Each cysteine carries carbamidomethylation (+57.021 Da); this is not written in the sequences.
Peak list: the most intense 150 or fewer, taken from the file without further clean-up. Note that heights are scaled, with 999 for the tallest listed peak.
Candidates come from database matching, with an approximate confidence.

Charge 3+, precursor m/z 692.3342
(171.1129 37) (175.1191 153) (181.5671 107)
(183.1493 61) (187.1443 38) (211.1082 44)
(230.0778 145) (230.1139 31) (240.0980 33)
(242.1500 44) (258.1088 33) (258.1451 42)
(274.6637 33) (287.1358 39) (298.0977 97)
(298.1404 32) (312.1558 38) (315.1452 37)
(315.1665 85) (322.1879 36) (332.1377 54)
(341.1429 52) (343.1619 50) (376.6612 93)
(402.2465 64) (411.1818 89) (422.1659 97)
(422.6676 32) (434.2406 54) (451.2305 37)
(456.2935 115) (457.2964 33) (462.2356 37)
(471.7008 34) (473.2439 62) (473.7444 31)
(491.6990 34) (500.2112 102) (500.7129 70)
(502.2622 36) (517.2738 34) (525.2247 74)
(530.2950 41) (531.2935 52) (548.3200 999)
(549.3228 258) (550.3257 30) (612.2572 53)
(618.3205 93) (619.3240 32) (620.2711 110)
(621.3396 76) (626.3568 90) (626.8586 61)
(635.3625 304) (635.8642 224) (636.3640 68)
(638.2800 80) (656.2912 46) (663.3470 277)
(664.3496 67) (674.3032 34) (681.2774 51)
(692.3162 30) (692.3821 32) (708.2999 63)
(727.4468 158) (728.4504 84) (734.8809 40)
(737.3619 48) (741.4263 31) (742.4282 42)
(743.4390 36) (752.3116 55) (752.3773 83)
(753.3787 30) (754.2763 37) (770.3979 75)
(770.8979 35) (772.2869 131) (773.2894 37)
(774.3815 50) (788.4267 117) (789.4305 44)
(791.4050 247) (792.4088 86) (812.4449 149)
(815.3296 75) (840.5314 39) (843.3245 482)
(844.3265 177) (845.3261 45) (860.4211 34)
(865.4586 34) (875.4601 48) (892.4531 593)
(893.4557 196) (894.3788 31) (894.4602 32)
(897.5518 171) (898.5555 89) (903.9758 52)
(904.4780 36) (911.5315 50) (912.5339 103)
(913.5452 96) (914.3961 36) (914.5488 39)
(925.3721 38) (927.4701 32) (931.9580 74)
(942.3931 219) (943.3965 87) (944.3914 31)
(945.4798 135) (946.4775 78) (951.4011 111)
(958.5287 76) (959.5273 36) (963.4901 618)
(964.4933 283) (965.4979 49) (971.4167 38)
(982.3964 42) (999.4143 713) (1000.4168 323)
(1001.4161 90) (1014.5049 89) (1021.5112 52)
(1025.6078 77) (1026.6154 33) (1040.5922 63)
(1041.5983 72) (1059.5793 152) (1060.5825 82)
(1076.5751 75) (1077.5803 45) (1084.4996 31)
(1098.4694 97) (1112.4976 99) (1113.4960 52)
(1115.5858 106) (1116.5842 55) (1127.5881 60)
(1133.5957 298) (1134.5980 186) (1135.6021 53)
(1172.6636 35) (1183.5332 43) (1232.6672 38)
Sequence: CHLNSCAVGIATQDPYLR 0.99
Modifications: only the fixed ones
Calculated monoisotopic mass: 2073.9724 Da
Precursor error: +4.0 ppm
Intensity explained: 61%
Cleavages seen: 14 of 17
From protein: Glutamate synthase [NADH] (GLT1, Q12680)
Organism: Saccharomyces cerevisiae
Precursor neutral mass: 2073.981 Da
Peak labels:
y1	175.1191
y4	548.3200
y4++	274.6637
y5	663.3470
y6	791.4050
y7	892.4531
y8	963.4901
y9	1076.5751
y10	1133.5957
y11	1232.6672
b2	298.0977
b3	411.1818
b4	525.2247
b5	612.2572
b6	772.2869
b7	843.3245
b7++	422.1659
b8	942.3931
b8++	471.7008
b9	999.4143
b9++	500.2112
b10	1112.4976
b11	1183.5332
y3-NH3	434.2406
y4-NH3	531.2935
y6-NH3	774.3815
y8-H2O	945.4798
y8-H2O++	473.2439
y10-H2O	1115.5858
b6-H2O	754.2763
b8-NH3	925.3721
b9-NH3	982.3964
b9-NH3++	491.6990
a7	815.3296
a8	914.3961
a9	971.4167
a10	1084.4996
internal AV	171.1129
internal TQ	230.1139
internal GIA	242.1500
internal LNS	315.1665
internal QDP	341.1429
b7++ iso1	422.6676
y8-H2O++ iso1	473.7444
b9++ iso1	500.7129
y4 iso1	549.3228
y4 iso2	550.3257
y5 iso1	664.3496
b6 iso1	773.2894
y6 iso1	792.4088
b7 iso1	844.3265
b7 iso2	845.3261
y7 iso1	893.4557
y7 iso2	894.4602
b8 iso1	943.3965
b8 iso2	944.3914
y8-H2O iso1	946.4775
y8 iso1	964.4933
y8 iso2	965.4979
b9 iso1	1000.4168
b9 iso2	1001.4161
y9 iso1	1077.5803
b10 iso1	1113.4960
y10-H2O iso1	1116.5842
y10 iso1	1134.5980
y10 iso2	1135.6021

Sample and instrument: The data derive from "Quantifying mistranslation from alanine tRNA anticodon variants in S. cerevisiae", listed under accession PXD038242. The sample originates from Saccharomyces cerevisiae. Conditions of this sample: material: cells; medium: medium lacking leucine and uracil. Proteins were proteolysed with trypsin. The fragmentation method was HCD, and the measurements were made on Orbitrap Eclipse.